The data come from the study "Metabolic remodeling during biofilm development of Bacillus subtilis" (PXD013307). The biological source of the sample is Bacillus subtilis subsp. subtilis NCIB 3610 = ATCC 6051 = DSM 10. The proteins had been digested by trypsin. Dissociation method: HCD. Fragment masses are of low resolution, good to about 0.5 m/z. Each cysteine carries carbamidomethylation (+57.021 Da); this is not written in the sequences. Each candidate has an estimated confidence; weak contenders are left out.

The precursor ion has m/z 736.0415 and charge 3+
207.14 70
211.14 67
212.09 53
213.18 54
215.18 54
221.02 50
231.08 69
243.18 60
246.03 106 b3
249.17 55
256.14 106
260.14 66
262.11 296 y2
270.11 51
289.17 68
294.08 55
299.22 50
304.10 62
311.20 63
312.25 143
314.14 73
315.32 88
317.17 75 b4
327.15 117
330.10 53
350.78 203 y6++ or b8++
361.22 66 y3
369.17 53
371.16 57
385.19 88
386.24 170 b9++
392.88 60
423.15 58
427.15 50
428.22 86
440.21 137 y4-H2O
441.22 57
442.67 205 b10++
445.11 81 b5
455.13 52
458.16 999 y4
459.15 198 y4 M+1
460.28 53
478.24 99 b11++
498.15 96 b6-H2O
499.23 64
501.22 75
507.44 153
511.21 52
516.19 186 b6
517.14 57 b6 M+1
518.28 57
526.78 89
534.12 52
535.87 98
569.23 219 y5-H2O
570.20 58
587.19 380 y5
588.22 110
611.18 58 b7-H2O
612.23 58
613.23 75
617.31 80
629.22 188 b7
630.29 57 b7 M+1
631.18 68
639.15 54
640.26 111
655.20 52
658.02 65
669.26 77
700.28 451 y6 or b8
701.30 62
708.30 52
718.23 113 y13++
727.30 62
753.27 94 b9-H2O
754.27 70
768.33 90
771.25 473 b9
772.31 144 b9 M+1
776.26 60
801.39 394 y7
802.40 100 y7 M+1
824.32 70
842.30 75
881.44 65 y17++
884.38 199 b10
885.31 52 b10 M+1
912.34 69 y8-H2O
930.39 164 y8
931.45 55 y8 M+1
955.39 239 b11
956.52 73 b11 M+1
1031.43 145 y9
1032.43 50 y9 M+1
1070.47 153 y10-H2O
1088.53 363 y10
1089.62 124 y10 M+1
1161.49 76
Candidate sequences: {"MGGAQAIAALAYGTETIEPVDK": "99%"}
Mods: none; Elemental formula: C96H156N24O33S; Monoisotopic mass: 2205.0987 Da; Precursor mass error: +1.8 ppm; Matched intensity: 64%; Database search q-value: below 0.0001; Source protein: Histidinol dehydrogenase (hisD, O34651); Species: Bacillus subtilis; Observed mass: 2205.103 Da; Order taken from the database: M1-G3, T16-I17, D21-K22